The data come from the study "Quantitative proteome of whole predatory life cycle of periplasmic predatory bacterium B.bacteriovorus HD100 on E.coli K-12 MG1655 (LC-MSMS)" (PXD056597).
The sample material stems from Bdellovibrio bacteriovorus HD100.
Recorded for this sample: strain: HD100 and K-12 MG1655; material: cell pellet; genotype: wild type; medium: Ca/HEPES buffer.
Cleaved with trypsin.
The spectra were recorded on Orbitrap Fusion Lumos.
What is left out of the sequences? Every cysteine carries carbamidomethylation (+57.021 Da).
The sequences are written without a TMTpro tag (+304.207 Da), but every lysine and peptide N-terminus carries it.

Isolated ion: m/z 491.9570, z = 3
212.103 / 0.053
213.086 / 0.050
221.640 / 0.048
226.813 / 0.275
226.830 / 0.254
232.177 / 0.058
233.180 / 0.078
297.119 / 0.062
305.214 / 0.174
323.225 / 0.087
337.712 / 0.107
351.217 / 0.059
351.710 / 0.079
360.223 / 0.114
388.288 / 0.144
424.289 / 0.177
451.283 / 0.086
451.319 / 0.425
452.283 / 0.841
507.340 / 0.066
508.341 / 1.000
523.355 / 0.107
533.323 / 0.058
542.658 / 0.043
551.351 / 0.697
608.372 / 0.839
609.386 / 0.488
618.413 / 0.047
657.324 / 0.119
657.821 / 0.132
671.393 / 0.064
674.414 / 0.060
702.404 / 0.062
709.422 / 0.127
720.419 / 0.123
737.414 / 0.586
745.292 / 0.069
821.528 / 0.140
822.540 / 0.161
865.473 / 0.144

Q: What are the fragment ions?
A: y1 +K 451.319 | y2 +G 508.341 | y3 +T 609.386 | b1 +F 452.283 | b2 +V 551.351 | b3 +G 608.372 | b4 +E 737.414 | b5 +Q 865.473 | y4-NH3 720.419 | y4-H2O^2 360.223 | a1 424.289 | a2 523.355 | a4 709.422 | tag ion 305.214

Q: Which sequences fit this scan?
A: {"FVGEQTGK": 0.99}

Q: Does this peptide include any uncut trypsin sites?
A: No, none.

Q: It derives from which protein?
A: DNA ligase (ligA, Q6MRL9), residues 539 to 546.

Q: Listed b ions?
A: b1, b2, b3, b4 and b5.